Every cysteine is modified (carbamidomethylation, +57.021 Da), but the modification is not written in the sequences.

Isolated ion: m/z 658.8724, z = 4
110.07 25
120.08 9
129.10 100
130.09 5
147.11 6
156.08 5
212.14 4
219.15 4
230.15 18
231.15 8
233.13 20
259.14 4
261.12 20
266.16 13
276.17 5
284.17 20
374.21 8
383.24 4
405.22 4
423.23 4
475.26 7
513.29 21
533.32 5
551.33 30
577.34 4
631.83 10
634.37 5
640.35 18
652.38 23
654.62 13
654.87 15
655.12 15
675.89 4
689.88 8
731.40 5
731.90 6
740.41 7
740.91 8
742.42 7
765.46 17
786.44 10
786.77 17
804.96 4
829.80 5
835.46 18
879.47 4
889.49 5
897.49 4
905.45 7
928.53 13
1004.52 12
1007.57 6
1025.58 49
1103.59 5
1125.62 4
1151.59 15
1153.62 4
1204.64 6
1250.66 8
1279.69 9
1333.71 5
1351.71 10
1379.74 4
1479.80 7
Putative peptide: KFVFRPELFDVTKPYITPAVHK 99%
Elemental formula: C128H194N30O30 | Theoretical neutral mass: 2631.4577 Da | Precursor mass error: +1.1 ppm | Protein match: N(6)-adenine-specific methyltransferase METTL4 (METTL4, Q8N3J2) | Order not shown by the fragments: V3-D10, P18-A19
Annotation:
110.07 25 immonium H
120.08 9 immonium F
129.10 100 y1-H2O
130.09 5 y1-NH3
147.11 6 y1
156.08 5 ?
212.14 4 internal-TK-H2O
219.15 4 ?
230.15 18 internal-TK
231.15 8 ?
233.13 20 internal-PY-CO
259.14 4 b2-NH3
261.12 20 internal-PY
266.16 13 y2-H2O
276.17 5 b2
284.17 20 y2
374.21 8 internal-PYI
383.24 4 y3
405.22 4 internal-PAVH
423.23 4 ?
475.26 7 internal-LFDV
513.29 21 y9 2+
533.32 5 ?
551.33 30 y5
577.34 4 y10 2+
631.83 10 b10-NH3 2+
634.37 5 y6-H2O
640.35 18 b10 2+
652.38 23 y6
654.62 13 parent-NH3 4+
654.87 15 parent-NH3 4+ isotope
655.12 15 parent-NH3 4+ 2nd isotope
675.89 4 ?
689.88 8 b11 2+
731.40 5 b12-H2O 2+
731.90 6 b12-NH3 2+
740.41 7 b12 2+
740.91 8 b12 2+ isotope
742.42 7 ?
765.46 17 y7
786.44 10 y20 3+
786.77 17 y20 3+ isotope
804.96 4 ?
829.80 5 ?
835.46 18 y21 3+
879.47 4 ?
889.49 5 ?
897.49 4 ?
905.45 7 ?
928.53 13 y8
1004.52 12 ?
1007.57 6 y9-H2O
1025.58 49 y9
1103.59 5 ?
1125.62 4 b19 2+
1151.59 15 ?
1153.62 4 ?
1204.64 6 ?
1250.66 8 ?
1279.69 9 b10
1333.71 5 ?
1351.71 10 ?
1379.74 4 ?
1479.80 7 b12

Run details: The sample originates from Homo sapiens. Proteins were proteolysed with trypsin. Peptides were fragmented with HCD.